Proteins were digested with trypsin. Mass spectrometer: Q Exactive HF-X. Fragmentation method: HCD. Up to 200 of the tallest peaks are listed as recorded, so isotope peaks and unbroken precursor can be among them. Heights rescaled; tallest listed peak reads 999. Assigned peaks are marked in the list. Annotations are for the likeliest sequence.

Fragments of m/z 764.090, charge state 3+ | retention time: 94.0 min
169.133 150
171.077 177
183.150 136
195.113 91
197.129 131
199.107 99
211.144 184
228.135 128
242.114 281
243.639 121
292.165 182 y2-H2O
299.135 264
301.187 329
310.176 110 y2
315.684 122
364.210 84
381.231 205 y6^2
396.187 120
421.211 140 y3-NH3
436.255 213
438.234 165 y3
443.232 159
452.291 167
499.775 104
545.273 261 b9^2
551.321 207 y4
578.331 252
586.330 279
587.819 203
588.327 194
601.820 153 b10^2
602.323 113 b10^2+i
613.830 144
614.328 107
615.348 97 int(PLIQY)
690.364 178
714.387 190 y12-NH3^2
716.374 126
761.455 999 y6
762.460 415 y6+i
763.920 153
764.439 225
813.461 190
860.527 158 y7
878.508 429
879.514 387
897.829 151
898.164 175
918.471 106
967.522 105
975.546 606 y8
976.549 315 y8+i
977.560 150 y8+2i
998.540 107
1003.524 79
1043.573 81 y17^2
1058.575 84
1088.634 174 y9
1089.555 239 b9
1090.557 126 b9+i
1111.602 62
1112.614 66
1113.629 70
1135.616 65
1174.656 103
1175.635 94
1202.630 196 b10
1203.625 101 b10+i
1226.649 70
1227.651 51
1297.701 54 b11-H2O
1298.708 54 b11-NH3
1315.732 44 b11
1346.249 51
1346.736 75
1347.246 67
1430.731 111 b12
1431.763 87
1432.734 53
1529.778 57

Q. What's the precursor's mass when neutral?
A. M = (m/z − 1.00728) × 3 = 2289.248 Da.

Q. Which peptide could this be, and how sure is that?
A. FGPFQRLENLIDVPLIQYK
Estimated confidence: 99%

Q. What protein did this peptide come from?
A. Transcription elongation factor, mitochondrial (Tefm, Q5SSK3), residues 109 to 127.